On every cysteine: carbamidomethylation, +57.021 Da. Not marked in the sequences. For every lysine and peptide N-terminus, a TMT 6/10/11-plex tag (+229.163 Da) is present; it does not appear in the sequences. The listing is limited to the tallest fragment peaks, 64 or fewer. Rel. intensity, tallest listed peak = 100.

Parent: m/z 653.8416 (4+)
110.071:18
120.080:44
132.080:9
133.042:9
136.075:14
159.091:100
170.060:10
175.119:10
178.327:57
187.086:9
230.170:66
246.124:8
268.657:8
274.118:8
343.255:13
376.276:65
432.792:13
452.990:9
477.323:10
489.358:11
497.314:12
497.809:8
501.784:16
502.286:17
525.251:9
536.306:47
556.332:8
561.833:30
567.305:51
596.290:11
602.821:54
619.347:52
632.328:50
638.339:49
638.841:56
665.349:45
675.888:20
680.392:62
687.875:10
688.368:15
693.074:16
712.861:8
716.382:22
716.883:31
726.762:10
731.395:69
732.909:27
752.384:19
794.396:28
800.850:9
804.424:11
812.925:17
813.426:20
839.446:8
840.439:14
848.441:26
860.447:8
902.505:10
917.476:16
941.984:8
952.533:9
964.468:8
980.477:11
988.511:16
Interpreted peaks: 376.28 is y1 +K; 432.79 is y3(2+) +MK; 497.31 is y4(2+) +E; 561.83 is y5(2+) +E; 619.35 is y6(2+) +D; 675.89 is y7(2+) +L; 732.91 is y8(2+) +N; 812.93 is y9(2+) +C; 848.44 is y10(2+) +A; 343.26 is b1 +I; 632.33 is b3 +CE; 731.40 is b4 +V; 917.48 is b5 +W; 988.51 is b6 +A; 839.45 is y10-18(2+); 133.04 is imm(C(cam)); 159.09 is imm(W); 230.17 is intact tag; 813.43 is y9(2+) 13C
Interpretation: ICEVWACNLDEEMKK
Conf.: very high
Formula: C105[13C]12H189N24[15N]3O33S3; Intensity explained: 41%; Bonds covered: 12 of 14; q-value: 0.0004; Protein: CCR4-NOT transcription complex subunit 7 (CNOT7, Q9UIV1); Position in protein: 12-26; Protein's organism: Homo sapiens

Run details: Sample species: Homo sapiens. Sample conditions: material: cultured cells. Digestion of the proteins employed trypsin. The instrument in this experiment was Orbitrap Fusion Lumos; ions were fragmented by HCD.